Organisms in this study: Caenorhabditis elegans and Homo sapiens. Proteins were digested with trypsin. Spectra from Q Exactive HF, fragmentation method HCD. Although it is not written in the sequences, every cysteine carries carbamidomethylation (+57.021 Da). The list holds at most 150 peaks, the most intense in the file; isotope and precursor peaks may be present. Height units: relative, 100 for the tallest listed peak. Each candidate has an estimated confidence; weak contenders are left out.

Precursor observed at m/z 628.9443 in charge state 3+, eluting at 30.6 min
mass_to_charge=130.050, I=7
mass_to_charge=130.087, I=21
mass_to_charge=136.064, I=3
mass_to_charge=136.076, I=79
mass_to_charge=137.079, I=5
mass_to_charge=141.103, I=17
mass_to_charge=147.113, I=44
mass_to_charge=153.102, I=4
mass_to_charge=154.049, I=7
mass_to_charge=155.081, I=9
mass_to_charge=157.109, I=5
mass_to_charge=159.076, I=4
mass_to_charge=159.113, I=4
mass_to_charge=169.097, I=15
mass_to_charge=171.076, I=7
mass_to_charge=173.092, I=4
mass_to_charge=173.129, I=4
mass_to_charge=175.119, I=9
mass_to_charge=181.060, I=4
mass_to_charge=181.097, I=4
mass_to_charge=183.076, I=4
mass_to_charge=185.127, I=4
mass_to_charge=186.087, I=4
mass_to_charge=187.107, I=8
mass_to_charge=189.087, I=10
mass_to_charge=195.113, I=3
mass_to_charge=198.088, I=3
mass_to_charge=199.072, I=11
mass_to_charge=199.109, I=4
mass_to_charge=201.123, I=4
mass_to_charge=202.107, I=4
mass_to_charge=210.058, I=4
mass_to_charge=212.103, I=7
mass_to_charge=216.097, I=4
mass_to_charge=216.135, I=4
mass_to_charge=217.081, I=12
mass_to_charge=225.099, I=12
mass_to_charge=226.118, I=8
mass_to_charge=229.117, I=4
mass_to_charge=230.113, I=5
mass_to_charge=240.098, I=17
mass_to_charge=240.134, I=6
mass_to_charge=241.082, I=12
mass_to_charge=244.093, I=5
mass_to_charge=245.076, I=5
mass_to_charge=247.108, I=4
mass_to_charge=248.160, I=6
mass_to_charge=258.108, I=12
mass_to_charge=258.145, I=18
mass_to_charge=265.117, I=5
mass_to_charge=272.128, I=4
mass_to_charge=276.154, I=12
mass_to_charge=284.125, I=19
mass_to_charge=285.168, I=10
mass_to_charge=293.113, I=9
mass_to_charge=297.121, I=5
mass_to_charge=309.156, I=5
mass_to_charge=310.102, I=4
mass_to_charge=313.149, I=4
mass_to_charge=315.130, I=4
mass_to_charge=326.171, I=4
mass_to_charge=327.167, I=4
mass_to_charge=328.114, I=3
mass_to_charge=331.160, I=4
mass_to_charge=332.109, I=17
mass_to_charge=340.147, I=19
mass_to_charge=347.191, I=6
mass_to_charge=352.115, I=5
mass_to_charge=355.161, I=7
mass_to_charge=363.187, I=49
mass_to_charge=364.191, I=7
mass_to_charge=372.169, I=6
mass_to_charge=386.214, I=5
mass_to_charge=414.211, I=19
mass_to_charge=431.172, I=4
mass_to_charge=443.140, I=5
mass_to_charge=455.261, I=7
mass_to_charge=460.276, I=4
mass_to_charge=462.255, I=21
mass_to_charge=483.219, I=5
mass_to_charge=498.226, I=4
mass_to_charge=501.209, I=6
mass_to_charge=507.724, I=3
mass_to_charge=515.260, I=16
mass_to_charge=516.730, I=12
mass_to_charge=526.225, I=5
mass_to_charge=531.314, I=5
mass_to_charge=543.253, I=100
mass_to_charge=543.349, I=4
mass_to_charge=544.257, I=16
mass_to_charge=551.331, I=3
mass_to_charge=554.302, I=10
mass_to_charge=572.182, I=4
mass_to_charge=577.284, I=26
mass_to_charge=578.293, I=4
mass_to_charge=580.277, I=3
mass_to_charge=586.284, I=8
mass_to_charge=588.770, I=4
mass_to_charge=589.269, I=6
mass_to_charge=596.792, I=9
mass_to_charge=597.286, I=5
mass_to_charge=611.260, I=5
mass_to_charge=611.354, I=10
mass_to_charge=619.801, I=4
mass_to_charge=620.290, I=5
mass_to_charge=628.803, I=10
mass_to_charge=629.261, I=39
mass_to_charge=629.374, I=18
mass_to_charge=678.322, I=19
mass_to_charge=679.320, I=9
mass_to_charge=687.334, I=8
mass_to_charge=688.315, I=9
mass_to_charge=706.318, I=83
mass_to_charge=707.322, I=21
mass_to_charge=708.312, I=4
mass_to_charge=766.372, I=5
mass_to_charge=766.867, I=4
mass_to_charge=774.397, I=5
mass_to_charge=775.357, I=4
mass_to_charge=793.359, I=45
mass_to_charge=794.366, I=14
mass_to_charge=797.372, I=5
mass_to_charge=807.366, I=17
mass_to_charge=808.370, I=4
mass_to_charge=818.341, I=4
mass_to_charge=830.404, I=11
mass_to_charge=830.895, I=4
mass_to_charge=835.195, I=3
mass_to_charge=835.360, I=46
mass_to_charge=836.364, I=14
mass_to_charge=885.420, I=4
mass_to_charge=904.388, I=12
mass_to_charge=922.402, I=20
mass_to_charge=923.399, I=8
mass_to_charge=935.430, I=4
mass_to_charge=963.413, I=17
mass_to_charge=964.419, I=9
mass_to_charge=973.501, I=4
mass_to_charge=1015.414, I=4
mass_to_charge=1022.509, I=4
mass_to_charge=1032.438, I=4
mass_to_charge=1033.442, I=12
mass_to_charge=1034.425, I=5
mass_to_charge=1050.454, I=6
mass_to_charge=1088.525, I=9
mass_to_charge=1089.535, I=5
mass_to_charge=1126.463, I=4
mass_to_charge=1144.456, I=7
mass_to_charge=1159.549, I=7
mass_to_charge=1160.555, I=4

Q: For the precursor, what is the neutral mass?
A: 1883.811 Da = 3 × (m/z − 1.00728).

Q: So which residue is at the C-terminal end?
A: The residue is lysine (K).

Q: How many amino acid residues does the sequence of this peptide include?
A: Its length is 15 residues.

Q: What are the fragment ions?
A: 543.25 b4+, 706.32 b5+, 136.08 Y immonium, 363.19 y3+, 835.36 b6+, 793.36 y7+, 147.11 y1+, 577.28 y5+, 707.32 b5+ M+1, 130.09 y1-NH3+, 462.26 y4+, 922.40 y8+, 678.32 a5+, 414.21 b3+, 258.15 y2-H2O+, 332.11 int. SED, 963.41 b7+, 807.37 a6+, 240.10 int. QE-H2O, 544.26 b4+ M+1, 515.26 a4+, 169.10 int. VS-H2O, 794.37 y7+ M+1, 836.36 b6+ M+1, 258.11 int. QE, 904.39 y8-H2O+, 276.15 y2+, 516.73 y9-H2O++, 217.08 int. ES, 1033.44 y9-NH3+, 199.07 int. ES-H2O, 285.17 b2+, 189.09 int. ES-CO, 688.32 b5-H2O+, 964.42 b7+ M+1, 293.11 int. EY, 679.32 a5+ M+1, 923.40 y8+ M+1, 187.11 int. VS, 364.19 y3+ M+1, 1050.45 y9+, 137.08 Y immonium M+1, 230.11 int. QE-CO, 265.12 int. EY-CO, 245.08 int. ED, 386.21 a3+, 526.23 b4-NH3+, 272.13 b4++, 818.34 b6-NH3+, 173.09 y3-H2O++, 775.36 y7-H2O+, 1032.44 y9-H2O+, 159.11 int. VS-CO, 808.37 a6+ M+1

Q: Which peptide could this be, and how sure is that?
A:
1) RQEEYEQESEDVSEK | 99%

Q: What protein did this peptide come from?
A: Protein CDV3 homolog (CELE_F42A10.5, Q20310, Caenorhabditis elegans), residues 36 to 50.